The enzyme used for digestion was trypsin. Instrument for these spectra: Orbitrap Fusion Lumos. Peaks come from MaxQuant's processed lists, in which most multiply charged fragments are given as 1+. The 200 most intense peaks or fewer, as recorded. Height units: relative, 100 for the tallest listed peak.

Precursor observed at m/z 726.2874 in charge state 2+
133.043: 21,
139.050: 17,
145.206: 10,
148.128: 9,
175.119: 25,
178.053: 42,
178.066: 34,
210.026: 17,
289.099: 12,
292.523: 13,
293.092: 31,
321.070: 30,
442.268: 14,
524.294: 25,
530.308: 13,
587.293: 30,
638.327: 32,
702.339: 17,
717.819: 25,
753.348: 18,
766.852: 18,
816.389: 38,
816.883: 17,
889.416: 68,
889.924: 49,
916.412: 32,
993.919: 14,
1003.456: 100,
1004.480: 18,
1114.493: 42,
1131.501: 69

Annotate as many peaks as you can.
  175.119 y1
  638.327 y5
  753.348 y6
  916.412 y7
  1003.456 y8
  1131.501 y9
  321.070 b2
  1114.493 y9-17
  133.043 a1

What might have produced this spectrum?
C(+57.02)C(+57.02)QSYDNVSYR (confident)

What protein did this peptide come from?
UDP-N-acetylglucosamine transferase subunit ALG13 (Alg13, Q9D8C3), residues 679 to 689.

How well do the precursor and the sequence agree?
Against the calculated m/z of 726.2876, the error is -0.2 ppm.

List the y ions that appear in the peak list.
y1, y5, y6, y7, y8 and y9.